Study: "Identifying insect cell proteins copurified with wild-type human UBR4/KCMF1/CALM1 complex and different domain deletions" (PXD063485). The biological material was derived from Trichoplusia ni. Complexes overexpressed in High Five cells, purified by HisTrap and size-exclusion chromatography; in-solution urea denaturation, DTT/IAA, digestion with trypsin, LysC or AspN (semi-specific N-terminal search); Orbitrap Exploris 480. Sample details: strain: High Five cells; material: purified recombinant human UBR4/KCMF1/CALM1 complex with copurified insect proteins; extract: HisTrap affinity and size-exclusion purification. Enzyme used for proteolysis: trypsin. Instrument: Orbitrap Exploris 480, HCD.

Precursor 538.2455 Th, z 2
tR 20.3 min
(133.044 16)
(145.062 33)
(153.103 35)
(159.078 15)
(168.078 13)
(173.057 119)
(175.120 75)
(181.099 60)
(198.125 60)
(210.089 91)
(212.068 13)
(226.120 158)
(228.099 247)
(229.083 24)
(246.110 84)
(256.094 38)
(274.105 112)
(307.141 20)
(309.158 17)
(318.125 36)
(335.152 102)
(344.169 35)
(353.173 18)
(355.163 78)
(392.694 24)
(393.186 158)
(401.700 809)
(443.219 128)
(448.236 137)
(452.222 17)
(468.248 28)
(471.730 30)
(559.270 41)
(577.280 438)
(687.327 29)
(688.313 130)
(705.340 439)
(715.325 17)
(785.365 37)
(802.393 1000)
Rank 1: DGTPQEIC[+57.0215]R
Confidence in the match: 0.99
Other contenders: none
Mods: carbamidomethylation on C8
Chemical formula: C42H70N14O17S
Error: +0.0 ppm
Backbone bonds with an ion: 7 of 8
Protein match: Eukaryotic translation initiation factor 3 subunit C (LOC113503061, A0A7E5WK01)
Residues: 470-478
Precursor neutral mass: 1074.476 Da
Residues the ladder does not order: D1-G2
Matched peaks: {"y1 +R": 175.12, "y2 +C[+57.0215]": 335.15, "y3 +I": 448.24, "y4 +E": 577.28, "y5 +Q": 705.34, "y5²⁺": 353.17, "y6 +P": 802.39, "y6²⁺": 401.70, "y7²⁺ +T": 452.22, "b2 +DG": 173.06, "b3 +T": 274.11, "y2-NH3": 318.13, "y4-H2O": 559.27, "y5-H2O": 687.33, "y5-NH3": 688.31, "y5-H2O²⁺": 344.17, "y6-NH3": 785.37, "y6-H2O²⁺": 392.69, "y6-NH3²⁺": 393.19, "y7-H2O²⁺": 443.22, "y8-H2O²⁺": 471.73, "b3-H2O": 256.09, "a2": 145.06, "a3": 246.11, "GT internal": 159.08, "PQ-CO internal": 198.13, "PQ internal": 226.12, "PQE internal": 355.16, "PQEI internal": 468.25, "Imm-C(cam)": 133.04}